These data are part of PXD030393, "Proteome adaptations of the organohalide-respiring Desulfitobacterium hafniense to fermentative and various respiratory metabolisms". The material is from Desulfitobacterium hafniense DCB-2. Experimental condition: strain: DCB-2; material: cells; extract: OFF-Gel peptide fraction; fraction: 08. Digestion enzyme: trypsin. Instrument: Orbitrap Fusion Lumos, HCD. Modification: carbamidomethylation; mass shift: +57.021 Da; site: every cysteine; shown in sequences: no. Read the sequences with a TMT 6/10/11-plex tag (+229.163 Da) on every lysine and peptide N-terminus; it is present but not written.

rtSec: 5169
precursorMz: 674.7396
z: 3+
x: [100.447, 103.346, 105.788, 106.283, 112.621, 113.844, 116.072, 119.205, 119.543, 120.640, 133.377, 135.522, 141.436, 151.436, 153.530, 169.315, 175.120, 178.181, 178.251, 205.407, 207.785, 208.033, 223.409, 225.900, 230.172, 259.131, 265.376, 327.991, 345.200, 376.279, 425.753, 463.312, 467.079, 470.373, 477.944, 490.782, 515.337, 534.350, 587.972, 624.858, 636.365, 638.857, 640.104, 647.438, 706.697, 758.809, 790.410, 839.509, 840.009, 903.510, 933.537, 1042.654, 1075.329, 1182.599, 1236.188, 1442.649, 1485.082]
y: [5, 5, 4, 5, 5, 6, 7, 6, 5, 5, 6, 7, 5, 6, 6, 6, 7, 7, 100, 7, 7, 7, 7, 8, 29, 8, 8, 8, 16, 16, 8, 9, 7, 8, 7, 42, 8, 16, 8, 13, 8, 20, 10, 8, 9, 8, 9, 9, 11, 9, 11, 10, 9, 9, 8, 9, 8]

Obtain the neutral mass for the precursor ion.
The calculation (m/z − 1.00728) × 3 returns 2021.197 Da.

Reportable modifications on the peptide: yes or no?
Yes, it has deamidation on N1.

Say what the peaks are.
230.172 is cleaved tag, 345.200 is b1, 376.279 is y1, 463.312 is y2, 490.782 is b4++, 534.350 is y3, 636.365 is YKD internal, 638.857 is b7++, 647.438 is y4, 839.509 is y11++, 840.009 is y11++ iso1, 1042.654 is y8

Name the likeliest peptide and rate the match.
1) N[Deamidated]YKDPAQVLASK [99%]

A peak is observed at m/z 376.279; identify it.
Assignment for m/z 376.279: y1, i.e. the last residue (K), charge 1+.

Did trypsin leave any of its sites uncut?
The peptide has 1, after K3.

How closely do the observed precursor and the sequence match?
Taking 674.7328 as the calculated m/z, the error equals +10.1 ppm.

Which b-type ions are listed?
b1, b4 and b7.